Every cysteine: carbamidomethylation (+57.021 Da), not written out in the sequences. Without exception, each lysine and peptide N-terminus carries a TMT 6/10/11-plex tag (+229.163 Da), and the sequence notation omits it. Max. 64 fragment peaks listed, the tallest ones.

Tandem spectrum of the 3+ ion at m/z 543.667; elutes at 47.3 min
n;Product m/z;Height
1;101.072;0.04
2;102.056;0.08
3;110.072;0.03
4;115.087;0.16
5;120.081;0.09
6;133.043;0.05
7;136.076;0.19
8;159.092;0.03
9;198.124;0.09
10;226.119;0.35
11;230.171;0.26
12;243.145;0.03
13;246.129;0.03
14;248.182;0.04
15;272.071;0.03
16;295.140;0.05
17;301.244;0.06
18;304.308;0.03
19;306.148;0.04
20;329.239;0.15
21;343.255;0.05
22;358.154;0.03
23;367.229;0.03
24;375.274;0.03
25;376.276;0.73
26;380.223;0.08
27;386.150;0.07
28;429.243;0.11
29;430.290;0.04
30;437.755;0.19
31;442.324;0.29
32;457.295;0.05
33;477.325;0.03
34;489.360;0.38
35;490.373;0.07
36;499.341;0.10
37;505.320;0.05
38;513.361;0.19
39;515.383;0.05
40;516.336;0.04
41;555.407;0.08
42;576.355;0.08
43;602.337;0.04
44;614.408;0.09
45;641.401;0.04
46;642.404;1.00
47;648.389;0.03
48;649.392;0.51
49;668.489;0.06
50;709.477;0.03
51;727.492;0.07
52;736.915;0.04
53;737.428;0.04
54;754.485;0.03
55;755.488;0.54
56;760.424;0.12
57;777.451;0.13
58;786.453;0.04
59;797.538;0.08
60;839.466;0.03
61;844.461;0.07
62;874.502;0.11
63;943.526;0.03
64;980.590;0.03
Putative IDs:
* VLAELPQCLK (confident)
PTMs: only the fixed ones
Formula: C68[13C]8H131N15[15N]2O19S
Calculated mass: 1627.9737 Da
Matched intensity: 73%
Stretches of unproven order: none
Peaks accounted for: 642.404 = b4; 376.276 = y1; 755.488 = b5; 649.392 = y3; 489.360 = y2; 226.119 = PQ internal; 442.324 = b2; 230.171 = cleaved tag; 437.755 = y5 2+; 513.361 = b3; 329.239 = b1; 777.451 = y4; 760.424 = y4-NH3; 429.243 = y5-NH3 2+; 874.502 = y5; 614.408 = a4; 198.124 = PQ-CO internal; 102.056 = imm. E; 727.492 = a5; 386.150 = PQC internal; 301.244 = a1; 133.043 = imm. C(cam); 101.072 = imm. Q

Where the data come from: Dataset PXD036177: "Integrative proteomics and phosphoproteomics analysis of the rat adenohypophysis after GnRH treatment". Organism(s): Rattus norvegicus. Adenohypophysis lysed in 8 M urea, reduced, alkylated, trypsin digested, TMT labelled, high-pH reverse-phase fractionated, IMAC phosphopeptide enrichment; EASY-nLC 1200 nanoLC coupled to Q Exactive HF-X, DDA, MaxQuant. Experimental condition: material: adenohypophysis; multiplexed conditions: negative control and GnRH (gonadorelin) treated. Protease: trypsin. These are HCD spectra.